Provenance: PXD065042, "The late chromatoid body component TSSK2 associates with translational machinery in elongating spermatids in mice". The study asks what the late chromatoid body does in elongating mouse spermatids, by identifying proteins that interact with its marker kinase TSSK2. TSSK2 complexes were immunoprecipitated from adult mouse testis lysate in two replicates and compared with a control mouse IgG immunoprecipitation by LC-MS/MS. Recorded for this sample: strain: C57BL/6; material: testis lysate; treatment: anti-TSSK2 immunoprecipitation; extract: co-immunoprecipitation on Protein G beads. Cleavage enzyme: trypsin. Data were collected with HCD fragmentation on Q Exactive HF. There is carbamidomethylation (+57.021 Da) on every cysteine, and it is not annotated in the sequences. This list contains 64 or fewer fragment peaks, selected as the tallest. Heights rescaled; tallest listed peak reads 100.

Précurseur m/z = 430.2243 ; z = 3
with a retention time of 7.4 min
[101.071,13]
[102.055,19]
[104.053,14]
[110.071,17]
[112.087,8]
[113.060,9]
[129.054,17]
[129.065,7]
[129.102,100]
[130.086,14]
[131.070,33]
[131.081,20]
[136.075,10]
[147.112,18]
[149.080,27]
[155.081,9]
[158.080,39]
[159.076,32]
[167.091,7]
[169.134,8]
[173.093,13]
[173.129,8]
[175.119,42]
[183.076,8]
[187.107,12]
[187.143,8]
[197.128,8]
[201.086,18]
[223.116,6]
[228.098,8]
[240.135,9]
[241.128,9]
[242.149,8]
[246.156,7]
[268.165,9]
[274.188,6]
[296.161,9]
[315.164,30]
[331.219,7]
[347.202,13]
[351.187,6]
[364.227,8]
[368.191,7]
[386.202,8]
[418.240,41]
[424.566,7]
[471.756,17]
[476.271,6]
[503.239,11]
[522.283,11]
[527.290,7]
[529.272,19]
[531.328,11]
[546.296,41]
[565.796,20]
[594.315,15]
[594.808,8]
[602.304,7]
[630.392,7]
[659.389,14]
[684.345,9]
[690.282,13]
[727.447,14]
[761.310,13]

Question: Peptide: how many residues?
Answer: The peptide has 13 residues.

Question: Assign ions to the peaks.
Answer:
- 102.055: E immonium
- 112.087: R-NH3 immonium
- 131.081: a2
- 159.076: b2
- 175.119: y1
- 228.098: b3-H2O
- 331.219: y2
- 351.187: y6++
- 471.756: y9++
- 522.283: y10++
- 565.796: y11++
- 594.315: y12++
- 684.345: y6-NH3

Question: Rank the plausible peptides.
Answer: {"TGSTGALGPSERR": "high"}

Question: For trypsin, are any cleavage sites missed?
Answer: It contains 1, located after R12.

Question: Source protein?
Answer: Protein phosphatase 1 regulatory subunit 12C (Ppp1r12c, Q3UMT1), residues 429 to 441.

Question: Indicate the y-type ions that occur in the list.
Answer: y1, y2, y6, y9, y10, y11 and y12.